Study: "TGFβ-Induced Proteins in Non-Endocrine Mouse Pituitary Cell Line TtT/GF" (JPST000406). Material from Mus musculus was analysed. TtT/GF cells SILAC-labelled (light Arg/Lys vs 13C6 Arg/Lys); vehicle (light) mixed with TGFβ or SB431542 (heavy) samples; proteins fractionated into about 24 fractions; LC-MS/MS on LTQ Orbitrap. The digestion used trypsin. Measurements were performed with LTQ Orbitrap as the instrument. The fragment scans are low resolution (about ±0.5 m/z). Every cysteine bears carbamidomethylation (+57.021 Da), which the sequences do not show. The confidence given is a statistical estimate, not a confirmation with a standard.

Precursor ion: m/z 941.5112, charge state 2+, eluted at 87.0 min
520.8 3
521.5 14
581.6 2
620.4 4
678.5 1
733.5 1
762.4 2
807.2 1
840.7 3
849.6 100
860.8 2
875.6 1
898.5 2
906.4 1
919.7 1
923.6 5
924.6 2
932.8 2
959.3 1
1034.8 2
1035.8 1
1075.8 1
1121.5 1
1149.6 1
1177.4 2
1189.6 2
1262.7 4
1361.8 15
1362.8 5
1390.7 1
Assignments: 521.5 [y5] | 620.4 [y6 +V] | 849.6 [y15++] | 1262.7 [b11] | 1361.8 [b12 +V] | 840.7 [y15-H2O++] | 1362.8 [b12 M+1]
Ranked matches:
1) ALPPLWENLDLVPAGDR[Label:13C(6)] [almost certain, 99%]
PTMs: a heavy SILAC label on R17
Elemental formula: C80[13C]6H134N22O25
Precursor mass error: -0.7 ppm
Intensity explained: 78%
Cleavages seen: 3 of 16
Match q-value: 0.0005
Neutral mass: 1881.008 Da